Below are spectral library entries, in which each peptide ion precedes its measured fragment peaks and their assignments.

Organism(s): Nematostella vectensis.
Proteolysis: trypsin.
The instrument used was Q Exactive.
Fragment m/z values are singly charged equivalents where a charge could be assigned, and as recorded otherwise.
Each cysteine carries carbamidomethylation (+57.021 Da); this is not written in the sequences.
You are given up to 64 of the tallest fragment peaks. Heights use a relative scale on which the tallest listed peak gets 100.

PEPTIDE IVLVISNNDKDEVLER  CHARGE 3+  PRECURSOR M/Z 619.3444
129.102 34
157.134 17
169.134 14
175.119 22 y1
183.113 8 internal IS-18
183.149 9
185.129 21
185.165 91 a2
197.165 7
200.139 13
201.087 8
201.123 10 internal IS
203.103 8
212.103 10
213.160 81 b2
217.137 11
233.165 26
242.150 7
261.160 16
276.171 8
297.192 7
306.159 16
326.243 14 b3
360.228 8
371.244 8
389.255 18
417.245 8 y3
460.330 9
488.324 43
518.292 11
570.302 31
609.298 9
610.344 12
610.838 7
617.363 8
645.356 9 y5
683.383 7
740.341 8
746.402 20
760.379 12 y6
790.373 8
812.421 10
855.367 16
876.450 10
883.465 7
888.477 11 y7
934.540 14
976.494 47
984.415 9
996.544 12
1055.447 30
1075.515 13
1117.540 9 y9
1126.494 7
1231.584 15 y10
1239.686 59
1318.623 90 y11
1414.683 10 y12-17
1431.706 89 y12
1498.758 11
1522.779 10
1530.772 37 y13
1643.855 100 y14
1742.929 8 y15
Certainty: 0.99